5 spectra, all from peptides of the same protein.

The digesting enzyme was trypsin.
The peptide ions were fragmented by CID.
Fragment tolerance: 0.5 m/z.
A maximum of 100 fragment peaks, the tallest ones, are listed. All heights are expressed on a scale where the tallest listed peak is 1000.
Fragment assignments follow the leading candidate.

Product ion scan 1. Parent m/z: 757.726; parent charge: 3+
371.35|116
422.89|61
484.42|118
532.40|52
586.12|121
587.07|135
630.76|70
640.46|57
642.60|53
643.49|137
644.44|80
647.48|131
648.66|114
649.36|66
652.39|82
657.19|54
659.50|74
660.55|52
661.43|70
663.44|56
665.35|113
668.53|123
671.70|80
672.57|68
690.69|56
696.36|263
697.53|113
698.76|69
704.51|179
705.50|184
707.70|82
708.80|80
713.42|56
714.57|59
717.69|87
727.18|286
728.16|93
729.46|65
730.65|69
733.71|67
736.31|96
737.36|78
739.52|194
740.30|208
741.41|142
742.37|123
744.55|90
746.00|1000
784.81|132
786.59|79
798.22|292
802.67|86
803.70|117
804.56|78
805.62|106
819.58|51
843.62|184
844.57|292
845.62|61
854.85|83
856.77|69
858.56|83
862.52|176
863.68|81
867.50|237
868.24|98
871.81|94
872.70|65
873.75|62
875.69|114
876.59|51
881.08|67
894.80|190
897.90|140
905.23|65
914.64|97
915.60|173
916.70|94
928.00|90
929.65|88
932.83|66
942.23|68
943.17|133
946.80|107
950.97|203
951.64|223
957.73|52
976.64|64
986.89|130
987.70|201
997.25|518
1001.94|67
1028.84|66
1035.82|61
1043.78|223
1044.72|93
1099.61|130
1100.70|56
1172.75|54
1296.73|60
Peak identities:
- y3 +PVR, 371.35
- y4 +L, 484.42
- y5 +Y, 647.48
- y6 +G, 704.51
- y7 +T, 805.62
- y8 +G, 862.52
- b6, 649.36
- b7 +S, 736.31
- b12, 1296.73
- b13²⁺ +I, 705.50
- b18²⁺, 950.97
- y19-H2O²⁺, 997.25
- y8 13C, 863.68
ID: FLTSAESTTTWAIGTGYLPVR
Confidence: 0.99

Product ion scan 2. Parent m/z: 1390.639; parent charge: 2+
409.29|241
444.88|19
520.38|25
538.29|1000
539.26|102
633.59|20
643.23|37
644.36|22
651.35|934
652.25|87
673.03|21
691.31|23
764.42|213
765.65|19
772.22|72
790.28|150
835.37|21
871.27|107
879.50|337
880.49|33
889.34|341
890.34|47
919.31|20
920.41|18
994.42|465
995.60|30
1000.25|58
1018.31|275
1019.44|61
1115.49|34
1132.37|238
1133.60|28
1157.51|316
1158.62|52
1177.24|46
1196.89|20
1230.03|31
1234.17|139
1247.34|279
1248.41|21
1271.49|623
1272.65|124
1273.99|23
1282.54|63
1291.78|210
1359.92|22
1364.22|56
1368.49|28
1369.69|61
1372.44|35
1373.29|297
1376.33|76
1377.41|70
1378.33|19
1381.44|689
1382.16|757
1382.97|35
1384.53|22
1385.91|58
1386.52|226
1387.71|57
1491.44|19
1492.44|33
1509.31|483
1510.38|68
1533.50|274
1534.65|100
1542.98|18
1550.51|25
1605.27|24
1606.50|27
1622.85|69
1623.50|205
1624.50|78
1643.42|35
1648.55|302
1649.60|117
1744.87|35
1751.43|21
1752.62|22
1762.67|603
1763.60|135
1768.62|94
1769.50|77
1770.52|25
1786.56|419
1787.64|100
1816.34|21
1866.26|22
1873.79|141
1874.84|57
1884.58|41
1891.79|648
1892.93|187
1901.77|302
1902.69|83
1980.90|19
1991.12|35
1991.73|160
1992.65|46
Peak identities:
- y4, 538.29
- y5 +I, 651.35
- y6 +I, 764.42
- y7 +D, 879.50
- y8 +D, 994.42
- y9 +Y, 1157.51
- y10 +N, 1271.49
- y11 +D, 1386.52
- y12 +F, 1533.50
- y13 +D, 1648.55
- y14 +N, 1762.67
- y15 +E, 1891.79
- y20²⁺, 1234.17
- y21²⁺ +D, 1291.78
- b6, 643.23
- b7 +F, 790.28
- b8 +V, 889.34
- b9 +E, 1018.31
- b10 +N, 1132.37
- b11 +D, 1247.34
- b13 +FD, 1509.31
- b14 +N, 1623.50
- b15 +Y, 1786.56
- b16 +D, 1901.77
- y11-H2O, 1368.49
- b7-H2O, 772.22
- b8-H2O, 871.27
- b10-NH3, 1115.49
- b13-H2O, 1491.44
- b13-NH3, 1492.44
- b14-NH3, 1606.50
- b15-H2O, 1768.62
- b16-NH3, 1884.58
- y3 or b4-H2O, 409.29
- y15-H2O or a16, 1873.79
- precursor-H2O²⁺, 1381.44
- y4 13C, 539.26
- y5 13C, 652.25
- y7 13C, 880.49
- b8 13C, 890.34
- y8 13C, 995.60
- b9 13C, 1019.44
- y9 13C, 1158.62
- b11 13C, 1248.41
- y10 13C, 1272.65
- y11 13C, 1387.71
- b13 13C, 1510.38
- y12 13C, 1534.65
- b14 13C, 1624.50
- y13 13C, 1649.60
- y14 13C, 1763.60
- b15-H2O 13C, 1769.50
- b15 13C, 1787.64
- y15 13C, 1892.93
- b16 13C, 1902.69
ID: VVDLTDFVENDFDNYDDIIEAYR
Confidence: 0.99

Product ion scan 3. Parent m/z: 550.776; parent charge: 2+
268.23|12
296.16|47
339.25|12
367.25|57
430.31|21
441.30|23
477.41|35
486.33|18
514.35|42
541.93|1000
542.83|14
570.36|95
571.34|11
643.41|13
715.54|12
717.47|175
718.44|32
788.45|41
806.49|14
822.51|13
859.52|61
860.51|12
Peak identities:
- y3 +YMK, 441.30
- y4 +E, 570.36
- y5 +F, 717.47
- y6 +A, 788.45
- y7 +A, 859.52
- y7²⁺, 430.31
- b3-NH3, 296.16
- b4-NH3, 367.25
- b5-NH3, 514.35
- b6-NH3, 643.41
- b7-NH3, 806.49
- precursor-H2O²⁺, 541.93
- y4 13C, 571.34
- y5 13C, 718.44
- y7 13C, 860.51
ID: QLAAFEYMK
Confidence: 0.99

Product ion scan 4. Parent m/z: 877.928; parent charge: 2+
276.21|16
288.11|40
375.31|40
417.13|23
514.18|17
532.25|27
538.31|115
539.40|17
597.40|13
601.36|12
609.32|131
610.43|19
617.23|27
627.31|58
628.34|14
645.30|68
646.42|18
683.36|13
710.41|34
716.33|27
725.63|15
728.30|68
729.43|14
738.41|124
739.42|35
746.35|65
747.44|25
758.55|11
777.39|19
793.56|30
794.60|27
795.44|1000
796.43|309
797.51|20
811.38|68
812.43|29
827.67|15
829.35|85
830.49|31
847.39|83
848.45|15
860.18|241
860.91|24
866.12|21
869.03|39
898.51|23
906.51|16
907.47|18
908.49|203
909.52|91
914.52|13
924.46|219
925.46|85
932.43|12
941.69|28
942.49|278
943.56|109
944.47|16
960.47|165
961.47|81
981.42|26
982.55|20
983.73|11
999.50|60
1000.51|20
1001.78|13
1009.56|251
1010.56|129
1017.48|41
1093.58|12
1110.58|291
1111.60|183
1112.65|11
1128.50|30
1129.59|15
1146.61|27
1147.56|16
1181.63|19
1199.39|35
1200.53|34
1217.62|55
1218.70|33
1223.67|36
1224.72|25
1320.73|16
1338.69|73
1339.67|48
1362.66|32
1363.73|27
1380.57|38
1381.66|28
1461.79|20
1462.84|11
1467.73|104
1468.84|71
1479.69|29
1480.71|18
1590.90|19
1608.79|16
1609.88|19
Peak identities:
- y2 +EK, 276.21
- y3 +V, 375.31
- y4 +Y, 538.31
- y5 +A, 609.32
- y6 +E, 738.41
- y7 +G, 795.44
- y8 +I, 908.49
- y9 +T, 1009.56
- y10 +T, 1110.58
- y11 +L, 1223.67
- y12 +D, 1338.69
- y13 +E, 1467.73
- b2 +TW, 288.11
- b3 +E, 417.13
- b4 +D, 532.25
- b5 +L, 645.30
- b6 +T, 746.35
- b7 +T, 847.39
- b8 +I, 960.47
- b9 +G, 1017.48
- b10 +E, 1146.61
- b11 +A, 1217.62
- b12 +Y, 1380.57
- b13 +V, 1479.69
- b14 +E, 1608.79
- b5-H2O, 627.31
- b6-H2O, 728.30
- b7-H2O, 829.35
- b8-H2O, 942.49
- b9-H2O, 999.50
- b10-H2O, 1128.50
- b12-H2O, 1362.66
- a5, 617.23
- precursor-H2O²⁺, 869.03
- y4 13C, 539.40
- y5 13C, 610.43
- b5-H2O 13C, 628.34
- b5 13C, 646.42
- b6-H2O 13C, 729.43
- y6 13C, 739.42
- b6 13C, 747.44
- y7 13C, 796.43
- b7-H2O 13C, 830.49
- b7 13C, 848.45
- y8 13C, 909.52
- b8-H2O 13C, 943.56
- b8 13C, 961.47
- b9-H2O 13C, 1000.51
- y9 13C, 1010.56
- y10 13C, 1111.60
- b10-H2O 13C, 1129.59
- b10 13C, 1147.56
- b11 13C, 1218.70
- y11 13C, 1224.72
- y12 13C, 1339.67
- b12-H2O 13C, 1363.73
- b12 13C, 1381.66
- y13 13C, 1468.84
- b13 13C, 1480.71
- b14 13C, 1609.88
ID: TWEDLTTIGEAYVEK
Confidence: 0.99

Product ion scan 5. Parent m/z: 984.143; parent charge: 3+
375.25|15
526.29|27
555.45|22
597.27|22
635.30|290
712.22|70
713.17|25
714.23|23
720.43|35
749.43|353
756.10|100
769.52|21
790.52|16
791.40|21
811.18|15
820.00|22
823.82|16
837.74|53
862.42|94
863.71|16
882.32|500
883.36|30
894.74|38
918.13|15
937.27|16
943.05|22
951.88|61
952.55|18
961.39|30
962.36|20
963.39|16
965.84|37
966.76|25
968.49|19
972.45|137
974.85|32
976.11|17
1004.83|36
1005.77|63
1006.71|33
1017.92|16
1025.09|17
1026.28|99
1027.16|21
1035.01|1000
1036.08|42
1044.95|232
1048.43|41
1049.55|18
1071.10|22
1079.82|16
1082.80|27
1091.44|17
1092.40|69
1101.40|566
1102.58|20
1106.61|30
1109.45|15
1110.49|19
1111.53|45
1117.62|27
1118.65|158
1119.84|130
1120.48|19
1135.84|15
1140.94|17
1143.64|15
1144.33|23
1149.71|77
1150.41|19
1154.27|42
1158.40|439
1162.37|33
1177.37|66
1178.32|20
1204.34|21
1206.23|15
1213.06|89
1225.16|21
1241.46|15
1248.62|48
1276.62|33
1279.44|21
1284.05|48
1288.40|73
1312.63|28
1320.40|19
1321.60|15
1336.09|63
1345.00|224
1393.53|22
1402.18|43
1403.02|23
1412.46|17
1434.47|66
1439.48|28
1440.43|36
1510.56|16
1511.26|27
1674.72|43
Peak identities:
- y5, 635.30
- y6 +N, 749.43
- y7 +L, 862.42
- y8 +W, 1048.43
- y10 +NN, 1276.62
- y13²⁺ +QAY, 820.00
- y17²⁺, 1035.01
- y21²⁺, 1213.06
- y22²⁺ +A, 1248.62
- y23²⁺ +A, 1284.05
- b6, 526.29
- b7 +A, 597.27
- b9 +DG, 769.52
- b10 +L, 882.32
- b14, 1312.63
- b17 +QAY, 1674.72
- b19²⁺ +NN, 951.88
- b20²⁺ +W, 1044.95
- b21²⁺ +L, 1101.40
- b22²⁺ +N, 1158.40
- b25²⁺ +PYI, 1345.00
- b11-H2O, 961.39
- y12²⁺ or b16²⁺, 756.10
- y17-H2O²⁺ or y17-NH3²⁺, 1026.28
- b10 13C, 883.36
- y8 13C, 1049.55
ID: LQAAAAADGLPDM(+15.99)AQAYNNWLNPYIDK
Confidence: 0.99

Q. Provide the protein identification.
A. Multiple sugar transport system substrate-binding protein (SAMN02745229_01938, A0A1M5Z3V3, Butyrivibrio fibrisolvens).

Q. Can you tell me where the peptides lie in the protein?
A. LQAAAAADGLPDMAQAYNNWLNPYIDK (117-143), VVDLTDFVENDFDNYDDIIEAYR (144-166), TWEDLTTIGEAYVEK (204-218), QLAAFEYMK (341-349), FLTSAESTTTWAIGTGYLPVR (350-370).

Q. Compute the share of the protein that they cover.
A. Together they cover 95 out of 445 residues (21%).